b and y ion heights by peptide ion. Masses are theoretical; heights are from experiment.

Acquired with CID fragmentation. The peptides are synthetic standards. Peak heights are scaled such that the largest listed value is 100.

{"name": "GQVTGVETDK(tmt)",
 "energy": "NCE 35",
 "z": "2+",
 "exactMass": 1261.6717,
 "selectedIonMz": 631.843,
 "mzs": [186.0873,285.1557,376.2757,386.2034,410.7343,439.2451,443.2249,489.7689,491.3027,539.3031,542.2933,592.3503,603.3324,671.3359,721.3929,772.3835,820.4614,877.4828,887.4105,978.5305,1077.5989],
 "intensities": [6,10,29,13,2,2,7,23,36,45,39,58,7,17,100,13,17,40,9,38,4],
 "label": ["b2","b3","y1","b4","y5(2+)","y6(2+)","b5","y7(2+)","y2","y8(2+)","b6","y3","y9(2+)","b7","y4","b8","y5","y6","b9","y7","y8"]}

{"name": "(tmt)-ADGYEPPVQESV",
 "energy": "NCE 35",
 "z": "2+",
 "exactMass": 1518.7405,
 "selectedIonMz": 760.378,
 "mzs": [301.2073,334.1609,416.2343,462.2195,473.2557,561.2878,636.3190,658.3406,755.3934,765.3616,862.4144,884.4360,1058.5356,1104.5208,1186.5941,1219.5477,1315.6367],
 "intensities": [6,6,32,29,16,1,63,100,60,84,6,12,77,2,26,3,7],
 "label": ["b1","y3","b2","y4","b3","y5","b4","y6","y7","b5","b6","y8","b8","y10","b9","y11","b10"]}

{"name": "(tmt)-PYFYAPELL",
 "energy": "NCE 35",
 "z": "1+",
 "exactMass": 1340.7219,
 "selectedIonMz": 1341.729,
 "mzs": [490.2863,637.3547,800.4180,871.4551,968.5079,1097.5505,1210.6345],
 "intensities": [9,27,57,100,2,24,38],
 "label": ["b2","b3","b4","b5","b6","b7","b8"]}

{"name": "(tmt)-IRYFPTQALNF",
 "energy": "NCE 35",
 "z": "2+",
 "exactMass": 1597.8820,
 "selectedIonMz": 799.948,
 "mzs": [280.1292,499.3554,504.2974,568.3267,603.8453,660.3873,662.4187,717.4088,790.4094,809.4871,1007.5876,1135.6461,1206.6832,1256.6422,1319.7673],
 "intensities": [2,2,1,8,21,20,2,100,5,7,3,5,7,1,8],
 "label": ["y2","b2","b6(2+)","b7(2+)","b8(2+)","b9(2+)","b3","b10(2+)","y7","b4","b6","b7","b8","y10","b9"]}

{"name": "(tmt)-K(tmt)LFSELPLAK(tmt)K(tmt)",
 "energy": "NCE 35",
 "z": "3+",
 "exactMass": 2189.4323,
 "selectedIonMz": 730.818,
 "mzs": [294.2177,350.7597,367.2704,376.2757,402.7890,424.2939,459.3311,467.8099,507.8574,532.3312,564.3995,587.4281,588.8733,628.9208,637.3997,672.4368,693.9417,700.5121,733.5336,745.9709,802.5130,804.5707,847.5806,908.0892,917.6548,934.6126,1014.7076,1063.6552,1127.7916,1176.7393,1256.8342,1343.8662,1386.8761,1457.9132,1490.9347,1604.0187],
 "intensities": [3,4,2,32,13,8,4,14,100,81,53,18,58,6,20,22,21,21,4,6,18,21,10,21,16,5,72,28,8,26,2,3,4,2,2,1],
 "label": ["b1(2+)","b2(2+)","y2(2+)","y1","y3(2+)","b3(2+)","y4(2+)","b4(2+)","y5(2+)","b5(2+)","y6(2+)","b1","b6(2+)","y7(2+)","b7(2+)","y8(2+)","b8(2+)","b2","y2","y9(2+)","y10(2+)","y3","b3","b10(2+)","y4","b4","y5","b5","y6","b6","y7","y8","b8","b9","y9","y10"]}

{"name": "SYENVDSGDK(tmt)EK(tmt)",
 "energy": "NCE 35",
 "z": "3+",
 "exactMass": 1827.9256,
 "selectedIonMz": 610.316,
 "mzs": [251.1026,376.2757,380.1452,431.7917,489.3052,494.1881,505.3183,517.8160,561.3320,593.2566,618.8455,662.8146,668.3796,708.2835,725.4011,727.3359,789.9224,795.3156,852.3370,862.5762,967.3640],
 "intensities": [12,19,9,32,15,8,21,30,44,55,100,20,33,9,71,10,64,4,2,2,3],
 "label": ["b2","y1","b3","y3(2+)","y4(2+)","b4","y2","y5(2+)","y6(2+)","b5","y7(2+)","b10(2+)","y8(2+)","b6","y9(2+)","b11(2+)","y10(2+)","b7","b8","y3","b9"]}

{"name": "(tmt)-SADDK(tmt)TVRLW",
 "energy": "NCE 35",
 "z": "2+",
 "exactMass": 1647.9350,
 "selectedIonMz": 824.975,
 "mzs": [317.2022,318.1812,388.2393,474.2823,488.2792,503.2663,516.3318,538.8030,573.3508,588.3373,618.2932,631.3588,666.3878,674.3984,722.9298,975.5511,1031.6564,1076.5988,1146.6832,1175.6672,1261.7102,1331.7683,1332.7473],
 "intensities": [8,1,4,8,1,66,51,2,48,7,100,6,83,6,71,7,97,3,55,6,7,1,5],
 "label": ["b1","y2","b2","y3","b5(2+)","b3","y6(2+)","b6(2+)","y4","b7(2+)","b4","y8(2+)","b8(2+)","y5","b9(2+)","b5","y6","b6","y7","b7","y8","b8","y9"]}

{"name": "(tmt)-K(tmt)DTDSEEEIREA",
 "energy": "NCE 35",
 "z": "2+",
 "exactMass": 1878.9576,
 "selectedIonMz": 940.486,
 "mzs": [375.1987,488.2827,567.8058,587.4281,589.7622,617.3253,632.3271,696.8484,702.4550,746.3679,753.3904,803.5027,831.4410,875.4105,895.9623,918.5297,962.4425,1005.5617,1077.4695,1134.6042,1178.5172,1263.6469,1293.5441,1392.6895,1505.7736],
 "intensities": [3,28,3,9,2,12,8,21,52,17,10,3,22,7,21,100,85,3,4,13,36,15,7,22,3],
 "label": ["y3","y4","b6(2+)","b1","y10(2+)","y5","b7(2+)","b8(2+)","b2","y6","b9(2+)","b3","b10(2+)","y7","b11(2+)","b4","y8","b5","y9","b6","y10","b7","y11","b8","b9"]}